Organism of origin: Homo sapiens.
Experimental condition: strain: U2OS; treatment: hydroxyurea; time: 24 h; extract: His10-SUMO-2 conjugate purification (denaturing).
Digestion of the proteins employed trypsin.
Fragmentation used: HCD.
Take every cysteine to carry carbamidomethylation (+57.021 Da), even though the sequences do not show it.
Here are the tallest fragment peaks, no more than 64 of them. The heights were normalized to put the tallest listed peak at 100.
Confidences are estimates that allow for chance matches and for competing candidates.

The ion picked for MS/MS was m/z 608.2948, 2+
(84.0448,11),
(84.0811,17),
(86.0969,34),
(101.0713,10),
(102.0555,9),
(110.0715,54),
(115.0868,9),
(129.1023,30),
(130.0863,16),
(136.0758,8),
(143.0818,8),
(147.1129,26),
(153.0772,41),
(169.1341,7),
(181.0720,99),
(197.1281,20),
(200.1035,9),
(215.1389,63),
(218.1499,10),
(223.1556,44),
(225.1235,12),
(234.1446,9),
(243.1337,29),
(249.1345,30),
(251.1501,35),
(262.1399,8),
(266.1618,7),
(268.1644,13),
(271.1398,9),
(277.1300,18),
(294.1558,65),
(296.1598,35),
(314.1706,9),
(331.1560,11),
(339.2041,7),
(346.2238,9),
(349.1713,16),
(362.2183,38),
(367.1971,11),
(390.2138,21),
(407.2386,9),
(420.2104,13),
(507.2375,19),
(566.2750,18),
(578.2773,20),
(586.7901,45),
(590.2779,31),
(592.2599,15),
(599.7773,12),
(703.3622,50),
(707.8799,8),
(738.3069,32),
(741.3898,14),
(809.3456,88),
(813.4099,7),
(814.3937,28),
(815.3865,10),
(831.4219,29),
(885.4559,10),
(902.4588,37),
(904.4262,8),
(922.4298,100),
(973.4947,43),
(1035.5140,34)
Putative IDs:
#1 [Carbamyl]-HILACASASDK (confident, 99%)
Modifications: carbamylation on the N-terminus
Share of listed intensity explained: 47%
Bonds covered: 10 of 10
Organism: Homo sapiens
Neutral mass: 1214.575 Da
Order not fixed by the main ion series: none
Peak annotations: y_1 147.1129 | y_2 262.1399 | y_3 349.1713 | y_4 420.2104 | y_5 507.2375 | y_6 578.2773 | y_7 738.3069 | y_8 809.3456 | y_9 922.4298 | y_10 1035.5140 | b_1 181.0720 | b_2 294.1558 | b_3 407.2386 | y_1-H2O 129.1023 | y_1-NH3 130.0863 | y_9-H2O 904.4262 | a_1 153.0772 | a_2 266.1618 | precursor-NH3²⁺ 599.7773 | imm K-NH3 84.0811 | imm L/I 86.0969 | imm H 110.0715